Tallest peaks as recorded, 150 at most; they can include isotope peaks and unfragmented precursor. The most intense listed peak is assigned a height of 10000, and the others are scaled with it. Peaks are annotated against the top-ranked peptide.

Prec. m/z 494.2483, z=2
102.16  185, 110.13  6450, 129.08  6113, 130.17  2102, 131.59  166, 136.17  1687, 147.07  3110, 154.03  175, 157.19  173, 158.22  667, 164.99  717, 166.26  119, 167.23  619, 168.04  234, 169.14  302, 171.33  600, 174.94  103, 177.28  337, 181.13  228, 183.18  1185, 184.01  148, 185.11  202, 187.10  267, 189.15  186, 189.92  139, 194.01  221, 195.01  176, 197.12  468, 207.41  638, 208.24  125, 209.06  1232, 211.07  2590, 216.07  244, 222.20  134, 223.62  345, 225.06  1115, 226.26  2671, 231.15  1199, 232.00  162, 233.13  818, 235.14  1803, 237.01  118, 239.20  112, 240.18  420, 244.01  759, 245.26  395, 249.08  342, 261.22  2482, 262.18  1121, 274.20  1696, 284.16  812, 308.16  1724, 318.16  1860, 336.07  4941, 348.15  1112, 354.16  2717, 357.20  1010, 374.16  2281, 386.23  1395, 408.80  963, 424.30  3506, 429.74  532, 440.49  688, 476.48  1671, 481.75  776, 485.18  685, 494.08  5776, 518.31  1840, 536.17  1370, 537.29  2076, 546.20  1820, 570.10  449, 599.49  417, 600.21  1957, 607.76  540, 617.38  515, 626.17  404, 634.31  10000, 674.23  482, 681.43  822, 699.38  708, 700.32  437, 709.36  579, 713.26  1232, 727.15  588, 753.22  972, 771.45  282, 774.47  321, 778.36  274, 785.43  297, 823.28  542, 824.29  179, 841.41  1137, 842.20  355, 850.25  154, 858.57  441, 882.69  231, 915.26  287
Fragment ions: 110.13 -> H immonium, 129.08 -> y1-H2O, 136.17 -> Y immonium, 147.07 -> y1, 226.26 -> b4^2+, 261.22 -> y2, 336.07 -> b3-H2O, 354.16 -> b3, 386.23 -> y6^2+, 424.30 -> y3, 429.74 -> y7^2+, 537.29 -> y4, 546.20 -> b5-H2O, 617.38 -> y5-NH3, 634.31 -> y5, 699.38 -> a6, 709.36 -> b6-H2O, 771.45 -> y6, 823.28 -> b7-H2O, 841.41 -> b7, 858.57 -> y7
ID: ESHPLYNK
Est. probability: 99%
Molecular formula: C44H66N12O14; Calculated monoisotopic mass: 986.4821 Da; Intensity explained: 48%; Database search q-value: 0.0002; Measured neutral mass: 986.482 Da; Residues whose order the peaks leave open: none

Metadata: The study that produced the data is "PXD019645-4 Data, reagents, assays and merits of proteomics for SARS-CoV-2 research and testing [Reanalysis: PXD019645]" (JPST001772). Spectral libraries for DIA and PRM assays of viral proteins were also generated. Digestion was done with trypsin. Analysis was carried out on Orbitrap Fusion Lumos. The fragment scans are low resolution (about ±0.5 m/z).